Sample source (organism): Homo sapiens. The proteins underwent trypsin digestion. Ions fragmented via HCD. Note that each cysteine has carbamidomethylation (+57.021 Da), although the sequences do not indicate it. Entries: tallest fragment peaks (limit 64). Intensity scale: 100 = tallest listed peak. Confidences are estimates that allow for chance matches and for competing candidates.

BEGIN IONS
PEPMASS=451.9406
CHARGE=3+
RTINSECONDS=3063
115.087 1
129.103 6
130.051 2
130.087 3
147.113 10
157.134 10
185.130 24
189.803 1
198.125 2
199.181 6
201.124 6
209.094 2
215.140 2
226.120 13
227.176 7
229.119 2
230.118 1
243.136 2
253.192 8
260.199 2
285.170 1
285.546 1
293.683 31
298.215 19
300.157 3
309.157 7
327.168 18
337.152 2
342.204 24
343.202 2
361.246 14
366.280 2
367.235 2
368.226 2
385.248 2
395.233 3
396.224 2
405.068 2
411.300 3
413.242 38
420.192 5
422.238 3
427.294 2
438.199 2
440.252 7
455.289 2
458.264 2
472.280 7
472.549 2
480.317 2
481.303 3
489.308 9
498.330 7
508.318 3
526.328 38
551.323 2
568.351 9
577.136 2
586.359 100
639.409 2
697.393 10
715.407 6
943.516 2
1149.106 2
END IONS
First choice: IAILDIEPQTLK (confidence 0.99)
PTMs: none; Elemental formula: C62H108N14O19; Monoisotopic mass: 1352.7915 Da; Precursor error: +6.2 ppm; Bond coverage: 10 of 11; Protein match: 55 kDa erythrocyte membrane protein (MPP1, Q00013); Protein positions: 375-386; Precursor neutral mass: 1352.800 Da; Residues whose order the peaks leave open: I1-A2
Explained peaks: {"y(1)-H2O": 129.103, "y(1)-NH3": 130.087, "y(1)": 147.113, "a(2)": 157.134, "b(2)": 185.130, "int(PQ-CO)": 198.125, "int(IL-CO)": 199.181, "int(LD-CO)": 201.124, "int(TL)": 215.140, "int(PQ)": 226.120, "int(IL)": 227.176, "int(LD)": 229.119, "int(IE)": 243.136, "y(2)": 260.199, "y(5)-NH3²⁺": 285.170, "y(5)²⁺": 293.683, "b(3)": 298.215, "int(PQT-H2O)": 309.157, "int(PQT)": 327.168, "int(ILD)": 342.204, "int(QTL)": 343.202, "y(3)": 361.246, "b(4)": 411.300, "int(AILD)": 413.242, "int(PQTL)": 440.252, "int(ILDI)": 455.289, "y(4)-NH3": 472.280, "y(4)": 489.308, "a(5)": 498.330, "b(5)-H2O": 508.318, "b(5)": 526.328, "y(5)-H2O": 568.351, "y(5)": 586.359, "b(6)": 639.409, "y(6)-H2O": 697.393, "y(6)": 715.407, "y(8)": 943.516}